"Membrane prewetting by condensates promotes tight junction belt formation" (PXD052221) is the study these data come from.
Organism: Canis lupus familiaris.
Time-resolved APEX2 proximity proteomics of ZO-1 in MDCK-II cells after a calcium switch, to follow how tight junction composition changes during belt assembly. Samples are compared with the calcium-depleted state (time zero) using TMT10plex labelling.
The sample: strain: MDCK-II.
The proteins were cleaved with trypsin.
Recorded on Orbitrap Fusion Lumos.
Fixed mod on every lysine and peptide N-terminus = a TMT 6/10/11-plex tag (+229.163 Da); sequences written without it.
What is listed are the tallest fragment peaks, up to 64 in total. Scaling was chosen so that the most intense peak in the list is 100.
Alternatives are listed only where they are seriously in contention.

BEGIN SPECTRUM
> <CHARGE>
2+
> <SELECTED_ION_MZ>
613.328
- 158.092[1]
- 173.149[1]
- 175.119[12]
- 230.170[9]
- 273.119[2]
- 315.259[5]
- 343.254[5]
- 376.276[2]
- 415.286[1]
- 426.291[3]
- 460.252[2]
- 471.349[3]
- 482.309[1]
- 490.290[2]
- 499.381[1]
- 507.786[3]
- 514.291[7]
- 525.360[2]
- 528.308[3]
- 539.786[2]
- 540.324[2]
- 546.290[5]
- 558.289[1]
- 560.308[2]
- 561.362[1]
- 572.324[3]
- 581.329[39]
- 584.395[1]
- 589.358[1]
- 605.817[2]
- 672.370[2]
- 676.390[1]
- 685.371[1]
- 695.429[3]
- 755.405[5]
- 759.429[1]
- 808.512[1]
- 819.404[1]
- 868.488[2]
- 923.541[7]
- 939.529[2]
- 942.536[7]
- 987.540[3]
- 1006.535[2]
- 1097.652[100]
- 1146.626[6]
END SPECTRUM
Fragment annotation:
m/z 581.329: precursor-CH4SO^2
m/z 175.119: y_1
m/z 230.170: cleaved tag
m/z 343.254: b_1
m/z 315.259: a_1
m/z 426.291: b_2-CH4SO
m/z 987.540: b_7-CH4SO
m/z 525.360: b_3-CH4SO
m/z 273.119: y_2-NH3
m/z 672.370: y_6-CH4SO
m/z 490.290: b_2
m/z 759.429: b_5-CH4SO
m/z 589.358: b_3
m/z 819.404: y_7-CH4SO
m/z 158.092: y_1-NH3
m/z 676.390: b_4
m/z 561.362: a_3
Call: LM[Oxidation]VSM[Oxidation]LDR (0.90)
Intensity explained: 33% | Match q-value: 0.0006 | Protein match: Sorcin (SRI, A0A8P0TNG9) | Protein's organism: Canis lupus | Neutral mass: 1224.641 Da